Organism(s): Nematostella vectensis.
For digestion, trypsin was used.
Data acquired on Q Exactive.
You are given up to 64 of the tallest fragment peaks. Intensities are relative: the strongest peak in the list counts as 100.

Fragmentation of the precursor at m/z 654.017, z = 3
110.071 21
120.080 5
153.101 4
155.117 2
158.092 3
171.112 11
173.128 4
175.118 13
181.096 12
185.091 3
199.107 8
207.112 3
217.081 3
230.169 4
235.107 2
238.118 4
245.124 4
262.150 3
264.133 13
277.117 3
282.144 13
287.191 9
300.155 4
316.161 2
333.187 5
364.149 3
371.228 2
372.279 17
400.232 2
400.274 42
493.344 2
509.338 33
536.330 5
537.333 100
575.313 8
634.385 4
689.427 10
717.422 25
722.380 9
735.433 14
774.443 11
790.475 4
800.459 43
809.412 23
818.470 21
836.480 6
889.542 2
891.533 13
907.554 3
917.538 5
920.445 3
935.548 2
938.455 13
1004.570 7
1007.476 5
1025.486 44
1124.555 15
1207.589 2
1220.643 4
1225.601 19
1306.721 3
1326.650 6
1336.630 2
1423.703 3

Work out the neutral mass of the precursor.
1959.029 Da, which is the difference m/z − 1.00728 multiplied by 3.

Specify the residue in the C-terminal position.
R, that is, arginine.

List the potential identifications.
(tmt)-GIHPTTVSESFELASR, confident, 99%

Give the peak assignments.
175.12 y1, 262.15 y2, 333.19 y3, 575.31 y5, 722.38 y6, 809.41 y7, 938.46 y8, 1025.49 y9, 1124.56 y10, 1225.60 y11, 1326.65 y12, 1423.70 y13, 287.19 b1, 400.27 b2, 537.33 b3, 634.39 b4, 735.43 b5, 836.48 b6, 935.55 b7, 158.09 y1-NH3, 245.12 y2-NH3, 316.16 y3-NH3, 920.45 y8-H2O, 1007.48 y9-H2O, 1207.59 y11-H2O, 717.42 b5-H2O, 818.47 b6-H2O, 917.54 b7-H2O, 1004.57 b8-H2O, 1220.64 b10-H2O, 372.28 a2, 509.34 a3, 907.55 a7, 171.11 int(PT-CO), 181.10 int(PT-H2O), 199.11 int(PT), 207.11 int(SF-CO), 217.08 int(SE), 235.11 int(SF), 277.12 int(FE), 282.14 int(PTT-H2O), 300.16 int(PTT), 364.15 int(ESF), 110.07 Imm-H, 120.08 Imm-F, 230.17 whole tag

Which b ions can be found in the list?
b1, b2, b3, b4, b5, b6 and b7.

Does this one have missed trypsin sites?
There are none.

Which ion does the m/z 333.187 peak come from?
m/z 333.187: y3, the last 3 residues (ASR), charge 1+.